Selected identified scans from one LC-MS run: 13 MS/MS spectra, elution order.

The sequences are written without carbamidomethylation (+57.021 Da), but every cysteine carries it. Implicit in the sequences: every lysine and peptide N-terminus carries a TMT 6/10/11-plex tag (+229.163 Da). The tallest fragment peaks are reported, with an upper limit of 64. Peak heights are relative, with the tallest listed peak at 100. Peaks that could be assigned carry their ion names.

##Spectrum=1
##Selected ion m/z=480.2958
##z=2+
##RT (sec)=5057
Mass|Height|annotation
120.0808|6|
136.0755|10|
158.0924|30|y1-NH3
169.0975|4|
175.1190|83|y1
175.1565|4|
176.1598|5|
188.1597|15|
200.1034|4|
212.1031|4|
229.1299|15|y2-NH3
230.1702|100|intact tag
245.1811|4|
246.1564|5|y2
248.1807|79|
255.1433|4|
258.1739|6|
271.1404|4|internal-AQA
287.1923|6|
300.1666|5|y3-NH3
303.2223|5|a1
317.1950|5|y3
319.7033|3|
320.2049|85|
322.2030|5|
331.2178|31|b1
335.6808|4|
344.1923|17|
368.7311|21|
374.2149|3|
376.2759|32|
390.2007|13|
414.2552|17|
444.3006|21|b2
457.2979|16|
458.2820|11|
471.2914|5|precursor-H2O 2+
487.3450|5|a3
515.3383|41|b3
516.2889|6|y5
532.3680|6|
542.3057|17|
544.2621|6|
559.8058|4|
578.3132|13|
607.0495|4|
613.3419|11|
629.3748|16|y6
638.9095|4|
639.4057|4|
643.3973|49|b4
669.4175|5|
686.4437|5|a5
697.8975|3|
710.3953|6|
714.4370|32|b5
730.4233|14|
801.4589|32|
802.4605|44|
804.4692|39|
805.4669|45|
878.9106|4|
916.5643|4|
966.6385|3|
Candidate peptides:
#1 TLAQAAR: 99%
Mods: only the fixed ones
Explained intensity: 42%
Order not shown by the fragments: none

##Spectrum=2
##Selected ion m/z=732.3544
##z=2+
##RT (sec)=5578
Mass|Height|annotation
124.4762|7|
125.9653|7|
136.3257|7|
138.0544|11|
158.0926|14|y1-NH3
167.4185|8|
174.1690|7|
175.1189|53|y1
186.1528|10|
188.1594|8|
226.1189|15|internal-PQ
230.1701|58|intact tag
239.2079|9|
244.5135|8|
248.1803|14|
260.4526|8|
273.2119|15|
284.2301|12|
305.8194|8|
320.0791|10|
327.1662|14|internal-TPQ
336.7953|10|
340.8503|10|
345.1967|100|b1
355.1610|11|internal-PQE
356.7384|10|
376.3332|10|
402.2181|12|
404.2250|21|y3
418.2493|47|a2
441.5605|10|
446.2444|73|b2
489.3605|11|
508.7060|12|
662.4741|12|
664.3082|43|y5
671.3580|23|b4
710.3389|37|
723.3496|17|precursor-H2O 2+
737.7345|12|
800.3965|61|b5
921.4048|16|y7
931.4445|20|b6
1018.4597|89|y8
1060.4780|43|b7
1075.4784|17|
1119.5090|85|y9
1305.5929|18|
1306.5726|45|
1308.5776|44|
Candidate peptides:
#1 DTPQEMEQTR: 99%
Mods: only the fixed ones
Explained intensity: 66%
Order not shown by the fragments: Q8-T9

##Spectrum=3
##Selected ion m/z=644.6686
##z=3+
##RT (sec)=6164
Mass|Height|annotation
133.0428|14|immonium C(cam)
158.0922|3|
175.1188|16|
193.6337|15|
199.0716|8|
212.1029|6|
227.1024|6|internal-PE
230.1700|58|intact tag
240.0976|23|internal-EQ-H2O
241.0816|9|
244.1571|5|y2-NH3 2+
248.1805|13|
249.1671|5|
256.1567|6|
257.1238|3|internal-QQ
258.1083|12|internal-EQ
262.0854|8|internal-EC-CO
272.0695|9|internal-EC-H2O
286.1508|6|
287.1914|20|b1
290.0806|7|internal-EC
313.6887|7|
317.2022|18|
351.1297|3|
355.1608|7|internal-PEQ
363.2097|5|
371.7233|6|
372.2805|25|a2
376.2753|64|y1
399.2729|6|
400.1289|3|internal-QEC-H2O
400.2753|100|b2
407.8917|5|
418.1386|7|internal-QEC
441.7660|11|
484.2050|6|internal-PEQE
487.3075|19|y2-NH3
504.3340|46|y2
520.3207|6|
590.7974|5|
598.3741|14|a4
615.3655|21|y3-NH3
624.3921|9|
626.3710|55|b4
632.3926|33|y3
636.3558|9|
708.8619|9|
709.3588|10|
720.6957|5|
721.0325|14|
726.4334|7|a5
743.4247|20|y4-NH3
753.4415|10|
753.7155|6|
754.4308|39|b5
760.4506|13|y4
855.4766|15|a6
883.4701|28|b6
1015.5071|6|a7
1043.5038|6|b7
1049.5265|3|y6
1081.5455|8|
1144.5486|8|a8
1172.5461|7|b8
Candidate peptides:
#1 GLPEQECEQQQK: 99%
Mods: only the fixed ones
Explained intensity: 75%
Order not shown by the fragments: P3-E4

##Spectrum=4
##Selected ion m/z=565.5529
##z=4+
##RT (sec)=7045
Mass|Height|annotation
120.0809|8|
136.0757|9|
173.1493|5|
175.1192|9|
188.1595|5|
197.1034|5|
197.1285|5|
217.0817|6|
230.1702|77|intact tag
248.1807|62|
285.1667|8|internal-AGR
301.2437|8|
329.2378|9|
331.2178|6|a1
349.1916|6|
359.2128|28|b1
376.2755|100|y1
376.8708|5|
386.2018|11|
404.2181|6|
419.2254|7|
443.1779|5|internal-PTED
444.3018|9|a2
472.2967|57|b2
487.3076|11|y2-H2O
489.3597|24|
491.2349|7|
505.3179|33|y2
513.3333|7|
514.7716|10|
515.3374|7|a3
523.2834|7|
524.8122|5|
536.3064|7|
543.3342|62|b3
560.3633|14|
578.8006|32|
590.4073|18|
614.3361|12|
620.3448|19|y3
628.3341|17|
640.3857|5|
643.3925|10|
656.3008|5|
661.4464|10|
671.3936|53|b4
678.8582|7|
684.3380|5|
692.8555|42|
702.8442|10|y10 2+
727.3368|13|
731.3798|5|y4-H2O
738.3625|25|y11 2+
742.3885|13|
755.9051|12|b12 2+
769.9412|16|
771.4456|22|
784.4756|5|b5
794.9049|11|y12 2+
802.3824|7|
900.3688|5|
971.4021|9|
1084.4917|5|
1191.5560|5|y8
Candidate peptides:
#1 ELAQIAGRPTEDEDEK: 99%
Mods: only the fixed ones
Explained intensity: 52%
Order not shown by the fragments: G7-R8, P9-D12

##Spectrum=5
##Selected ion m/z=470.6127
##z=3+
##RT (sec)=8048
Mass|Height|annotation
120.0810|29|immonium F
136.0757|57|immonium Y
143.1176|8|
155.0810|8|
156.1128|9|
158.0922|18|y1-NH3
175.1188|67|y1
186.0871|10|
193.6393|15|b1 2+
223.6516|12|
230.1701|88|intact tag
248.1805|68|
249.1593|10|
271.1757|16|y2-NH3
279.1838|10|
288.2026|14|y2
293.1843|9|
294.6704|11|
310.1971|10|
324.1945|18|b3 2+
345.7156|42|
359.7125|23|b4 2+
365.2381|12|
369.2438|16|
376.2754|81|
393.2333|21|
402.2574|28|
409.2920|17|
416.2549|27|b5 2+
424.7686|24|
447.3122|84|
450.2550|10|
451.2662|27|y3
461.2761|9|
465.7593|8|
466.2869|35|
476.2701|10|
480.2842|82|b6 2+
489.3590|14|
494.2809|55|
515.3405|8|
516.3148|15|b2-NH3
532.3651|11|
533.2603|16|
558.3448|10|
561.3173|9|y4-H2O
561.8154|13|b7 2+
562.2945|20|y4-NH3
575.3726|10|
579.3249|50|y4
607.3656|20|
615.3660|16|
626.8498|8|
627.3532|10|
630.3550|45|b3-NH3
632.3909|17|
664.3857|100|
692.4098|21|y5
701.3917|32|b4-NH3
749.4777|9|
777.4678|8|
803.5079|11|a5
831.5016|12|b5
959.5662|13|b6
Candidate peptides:
#1 RFNALQYLR: 99%
Mods: only the fixed ones
Explained intensity: 45%
Order not shown by the fragments: F2-N3

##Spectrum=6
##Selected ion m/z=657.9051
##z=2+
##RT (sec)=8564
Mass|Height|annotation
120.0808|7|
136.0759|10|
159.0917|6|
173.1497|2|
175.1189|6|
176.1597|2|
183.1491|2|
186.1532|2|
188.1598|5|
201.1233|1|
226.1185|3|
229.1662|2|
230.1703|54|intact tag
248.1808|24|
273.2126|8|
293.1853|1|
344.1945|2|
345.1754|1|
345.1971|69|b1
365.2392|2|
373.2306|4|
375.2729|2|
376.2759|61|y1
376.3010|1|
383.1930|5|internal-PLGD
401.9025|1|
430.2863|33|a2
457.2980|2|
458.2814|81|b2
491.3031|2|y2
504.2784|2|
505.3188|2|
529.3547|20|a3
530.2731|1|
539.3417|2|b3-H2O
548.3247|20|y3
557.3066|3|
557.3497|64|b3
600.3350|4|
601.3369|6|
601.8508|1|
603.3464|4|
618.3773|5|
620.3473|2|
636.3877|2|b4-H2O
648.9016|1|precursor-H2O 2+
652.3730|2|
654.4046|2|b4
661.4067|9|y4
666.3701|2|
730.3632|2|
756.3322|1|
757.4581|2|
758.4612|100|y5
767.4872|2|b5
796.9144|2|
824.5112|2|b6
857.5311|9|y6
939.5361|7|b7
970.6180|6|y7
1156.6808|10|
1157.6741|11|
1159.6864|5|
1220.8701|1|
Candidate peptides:
#1 DLVPLGDK: 99%
Mods: only the fixed ones
Explained intensity: 77%
Order not shown by the fragments: none

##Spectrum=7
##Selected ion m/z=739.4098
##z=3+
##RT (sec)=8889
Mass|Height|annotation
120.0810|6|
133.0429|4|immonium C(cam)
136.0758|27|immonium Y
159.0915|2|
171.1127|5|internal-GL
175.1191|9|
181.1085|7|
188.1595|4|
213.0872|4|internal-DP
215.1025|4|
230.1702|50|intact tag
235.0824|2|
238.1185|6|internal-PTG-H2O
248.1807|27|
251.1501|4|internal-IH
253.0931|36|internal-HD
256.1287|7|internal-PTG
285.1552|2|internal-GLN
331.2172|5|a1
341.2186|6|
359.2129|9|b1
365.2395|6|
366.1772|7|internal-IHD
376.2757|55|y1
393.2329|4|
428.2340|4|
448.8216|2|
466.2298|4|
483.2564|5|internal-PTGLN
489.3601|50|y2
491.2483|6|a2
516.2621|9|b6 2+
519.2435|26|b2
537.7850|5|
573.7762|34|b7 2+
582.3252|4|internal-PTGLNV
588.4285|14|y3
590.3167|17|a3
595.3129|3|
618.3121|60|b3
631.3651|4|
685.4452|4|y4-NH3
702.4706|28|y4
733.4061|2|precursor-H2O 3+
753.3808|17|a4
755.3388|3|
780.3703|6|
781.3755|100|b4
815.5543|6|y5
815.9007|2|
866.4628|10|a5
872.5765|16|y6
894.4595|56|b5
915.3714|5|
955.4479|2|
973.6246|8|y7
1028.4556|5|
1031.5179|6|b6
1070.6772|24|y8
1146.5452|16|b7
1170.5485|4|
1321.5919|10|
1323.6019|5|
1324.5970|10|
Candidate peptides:
#1 ECVYIHDPTGLNVLK: 99%
Mods: only the fixed ones
Explained intensity: 83%
Order not shown by the fragments: none

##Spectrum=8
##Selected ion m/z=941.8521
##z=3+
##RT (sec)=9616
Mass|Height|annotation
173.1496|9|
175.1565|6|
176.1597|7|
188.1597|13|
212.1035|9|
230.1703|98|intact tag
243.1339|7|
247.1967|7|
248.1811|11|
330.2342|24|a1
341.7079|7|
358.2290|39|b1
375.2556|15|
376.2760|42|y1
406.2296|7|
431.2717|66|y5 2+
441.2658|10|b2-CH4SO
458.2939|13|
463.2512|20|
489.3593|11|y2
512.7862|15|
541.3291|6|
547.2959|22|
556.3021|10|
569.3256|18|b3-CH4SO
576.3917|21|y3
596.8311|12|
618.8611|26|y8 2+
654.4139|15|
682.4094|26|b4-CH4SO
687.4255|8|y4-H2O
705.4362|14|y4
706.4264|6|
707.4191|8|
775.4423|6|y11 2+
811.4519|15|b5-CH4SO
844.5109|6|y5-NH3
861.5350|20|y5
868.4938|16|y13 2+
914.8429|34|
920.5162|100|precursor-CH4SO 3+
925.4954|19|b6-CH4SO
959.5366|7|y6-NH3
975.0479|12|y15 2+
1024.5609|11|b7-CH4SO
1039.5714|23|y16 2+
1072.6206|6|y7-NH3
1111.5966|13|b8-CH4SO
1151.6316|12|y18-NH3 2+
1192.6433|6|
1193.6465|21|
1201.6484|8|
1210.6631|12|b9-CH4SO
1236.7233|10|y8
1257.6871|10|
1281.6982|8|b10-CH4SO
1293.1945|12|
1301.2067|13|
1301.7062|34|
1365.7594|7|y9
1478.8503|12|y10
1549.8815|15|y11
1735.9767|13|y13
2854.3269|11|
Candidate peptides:
#1 QM(ox)QLENVSVALEFLDRESIK: 99%
Mods: oxidation on M2
Explained intensity: 67%
Order not shown by the fragments: M2-L4, N6-V7, S8-V9, F13-D15

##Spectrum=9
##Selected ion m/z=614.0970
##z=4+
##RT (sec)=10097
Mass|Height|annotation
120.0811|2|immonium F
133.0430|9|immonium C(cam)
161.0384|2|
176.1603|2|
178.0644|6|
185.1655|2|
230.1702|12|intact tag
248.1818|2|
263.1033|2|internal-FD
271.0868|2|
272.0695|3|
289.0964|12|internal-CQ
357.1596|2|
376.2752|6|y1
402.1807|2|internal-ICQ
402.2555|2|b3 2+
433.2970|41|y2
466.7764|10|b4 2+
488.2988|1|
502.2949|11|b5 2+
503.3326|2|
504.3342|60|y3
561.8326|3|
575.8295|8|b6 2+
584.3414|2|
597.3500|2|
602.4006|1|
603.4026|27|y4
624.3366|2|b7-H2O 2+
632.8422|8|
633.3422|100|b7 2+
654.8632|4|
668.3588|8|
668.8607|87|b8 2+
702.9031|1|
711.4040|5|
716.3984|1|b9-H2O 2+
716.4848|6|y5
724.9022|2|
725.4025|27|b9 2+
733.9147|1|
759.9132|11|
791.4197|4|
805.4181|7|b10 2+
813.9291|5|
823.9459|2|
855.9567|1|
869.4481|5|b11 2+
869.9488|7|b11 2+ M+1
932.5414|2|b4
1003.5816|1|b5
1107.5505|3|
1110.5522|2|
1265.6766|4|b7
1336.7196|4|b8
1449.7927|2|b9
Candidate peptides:
#1 SKEEAFDAICQLVAGK: 99%
Mods: only the fixed ones
Explained intensity: 84%
Order not shown by the fragments: S1-E3

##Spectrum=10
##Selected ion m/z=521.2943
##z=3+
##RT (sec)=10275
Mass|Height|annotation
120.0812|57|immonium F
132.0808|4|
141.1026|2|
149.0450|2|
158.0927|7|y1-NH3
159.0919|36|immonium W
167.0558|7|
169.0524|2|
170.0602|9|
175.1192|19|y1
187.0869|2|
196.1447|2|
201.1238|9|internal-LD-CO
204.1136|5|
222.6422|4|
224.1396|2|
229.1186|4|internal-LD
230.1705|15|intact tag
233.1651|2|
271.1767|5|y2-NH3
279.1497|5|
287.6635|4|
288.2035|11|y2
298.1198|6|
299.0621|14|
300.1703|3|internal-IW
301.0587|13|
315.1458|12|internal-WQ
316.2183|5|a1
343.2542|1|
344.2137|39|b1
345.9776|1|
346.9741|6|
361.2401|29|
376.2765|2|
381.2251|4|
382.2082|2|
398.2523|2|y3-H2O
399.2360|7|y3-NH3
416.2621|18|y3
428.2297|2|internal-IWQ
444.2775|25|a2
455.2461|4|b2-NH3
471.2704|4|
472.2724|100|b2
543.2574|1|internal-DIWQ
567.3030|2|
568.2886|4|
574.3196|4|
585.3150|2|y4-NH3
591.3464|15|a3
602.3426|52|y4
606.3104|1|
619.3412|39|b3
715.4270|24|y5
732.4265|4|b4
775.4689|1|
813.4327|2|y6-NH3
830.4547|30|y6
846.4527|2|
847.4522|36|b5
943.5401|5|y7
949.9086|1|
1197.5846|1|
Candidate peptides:
#1 NQFLDIWQLR: 99%
Mods: only the fixed ones
Explained intensity: 80%
Order not shown by the fragments: none

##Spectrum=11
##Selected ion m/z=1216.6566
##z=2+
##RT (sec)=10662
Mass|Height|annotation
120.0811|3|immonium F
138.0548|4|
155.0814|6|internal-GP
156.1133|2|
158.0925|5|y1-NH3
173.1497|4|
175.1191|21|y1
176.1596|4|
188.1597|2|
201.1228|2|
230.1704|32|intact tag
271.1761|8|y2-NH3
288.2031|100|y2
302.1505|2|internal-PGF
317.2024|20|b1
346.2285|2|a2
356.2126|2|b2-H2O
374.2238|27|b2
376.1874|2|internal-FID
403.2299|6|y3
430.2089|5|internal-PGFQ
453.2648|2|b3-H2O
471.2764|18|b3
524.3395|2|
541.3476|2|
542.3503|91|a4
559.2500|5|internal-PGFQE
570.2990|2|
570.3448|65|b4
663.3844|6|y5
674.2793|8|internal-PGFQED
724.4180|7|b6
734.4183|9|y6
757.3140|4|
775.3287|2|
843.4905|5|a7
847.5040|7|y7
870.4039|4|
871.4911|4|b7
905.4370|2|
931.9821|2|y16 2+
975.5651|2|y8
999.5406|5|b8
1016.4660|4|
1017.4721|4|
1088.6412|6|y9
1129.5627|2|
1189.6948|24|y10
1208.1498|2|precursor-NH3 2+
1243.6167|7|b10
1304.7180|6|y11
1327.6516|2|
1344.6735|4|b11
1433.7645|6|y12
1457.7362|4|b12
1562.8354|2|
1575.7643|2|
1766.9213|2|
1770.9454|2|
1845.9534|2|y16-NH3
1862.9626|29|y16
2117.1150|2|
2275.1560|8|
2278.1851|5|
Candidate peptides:
#1 SGPVPGFQEDTLQLAFIDLR: 99%
Mods: only the fixed ones
Explained intensity: 89%
Order not shown by the fragments: P5-G6, F16-I17

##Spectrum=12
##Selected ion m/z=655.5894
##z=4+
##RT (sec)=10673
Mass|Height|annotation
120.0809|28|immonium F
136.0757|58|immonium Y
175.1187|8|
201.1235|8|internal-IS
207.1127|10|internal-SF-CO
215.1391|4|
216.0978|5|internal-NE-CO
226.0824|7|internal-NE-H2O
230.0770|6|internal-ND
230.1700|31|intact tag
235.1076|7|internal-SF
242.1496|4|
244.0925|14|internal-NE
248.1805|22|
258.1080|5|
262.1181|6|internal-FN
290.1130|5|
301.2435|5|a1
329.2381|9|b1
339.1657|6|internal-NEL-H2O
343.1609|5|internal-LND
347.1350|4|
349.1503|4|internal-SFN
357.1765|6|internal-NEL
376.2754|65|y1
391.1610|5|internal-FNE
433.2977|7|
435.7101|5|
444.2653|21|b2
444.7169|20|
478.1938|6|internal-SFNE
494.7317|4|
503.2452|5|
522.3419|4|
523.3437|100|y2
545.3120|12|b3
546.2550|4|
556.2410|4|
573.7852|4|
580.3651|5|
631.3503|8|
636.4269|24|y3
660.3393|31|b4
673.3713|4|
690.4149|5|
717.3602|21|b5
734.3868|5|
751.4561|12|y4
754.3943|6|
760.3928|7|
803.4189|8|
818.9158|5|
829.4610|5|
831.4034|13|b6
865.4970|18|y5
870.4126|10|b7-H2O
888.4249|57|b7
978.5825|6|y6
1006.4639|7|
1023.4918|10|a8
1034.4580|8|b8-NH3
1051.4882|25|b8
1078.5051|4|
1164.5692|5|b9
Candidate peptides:
#1 VDTDGNGYISFNELNDLFK: 99%
Mods: only the fixed ones
Explained intensity: 79%
Order not shown by the fragments: S10-E13

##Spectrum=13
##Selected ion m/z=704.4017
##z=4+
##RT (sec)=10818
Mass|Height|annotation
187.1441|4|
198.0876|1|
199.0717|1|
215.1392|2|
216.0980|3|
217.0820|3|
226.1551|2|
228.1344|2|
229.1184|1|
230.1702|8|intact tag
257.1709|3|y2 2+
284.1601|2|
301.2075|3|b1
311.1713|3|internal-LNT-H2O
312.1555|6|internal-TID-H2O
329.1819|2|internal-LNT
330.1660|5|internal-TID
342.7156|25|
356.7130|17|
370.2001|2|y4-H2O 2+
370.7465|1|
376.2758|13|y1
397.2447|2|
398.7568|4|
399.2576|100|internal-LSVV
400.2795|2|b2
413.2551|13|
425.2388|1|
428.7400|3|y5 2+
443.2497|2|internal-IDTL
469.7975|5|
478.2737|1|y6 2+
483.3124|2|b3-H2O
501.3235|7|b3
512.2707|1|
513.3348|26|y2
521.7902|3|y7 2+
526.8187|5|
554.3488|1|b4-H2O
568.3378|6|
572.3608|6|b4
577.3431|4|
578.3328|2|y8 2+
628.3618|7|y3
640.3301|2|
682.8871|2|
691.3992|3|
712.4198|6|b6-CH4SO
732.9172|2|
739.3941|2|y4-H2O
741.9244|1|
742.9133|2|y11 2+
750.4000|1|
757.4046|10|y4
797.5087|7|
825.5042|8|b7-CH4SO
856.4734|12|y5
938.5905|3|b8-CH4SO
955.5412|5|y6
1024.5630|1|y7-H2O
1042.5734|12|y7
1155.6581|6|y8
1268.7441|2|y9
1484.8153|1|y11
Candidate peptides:
#1 AVTAM(ox)GILNTIDTLLSVVEDHK: 90%
Mods: oxidation on M5
Explained intensity: 69%
Order not shown by the fragments: M5-I11, D12-T13

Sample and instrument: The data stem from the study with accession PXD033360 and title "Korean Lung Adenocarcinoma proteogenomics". Sample source (organism): Homo sapiens. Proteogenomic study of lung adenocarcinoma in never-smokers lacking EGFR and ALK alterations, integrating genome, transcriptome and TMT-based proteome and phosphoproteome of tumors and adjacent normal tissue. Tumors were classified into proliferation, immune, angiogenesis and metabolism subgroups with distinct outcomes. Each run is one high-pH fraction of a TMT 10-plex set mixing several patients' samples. Digestion enzyme: trypsin. For these measurements the instrument was Q Exactive and fragmentation was done by HCD.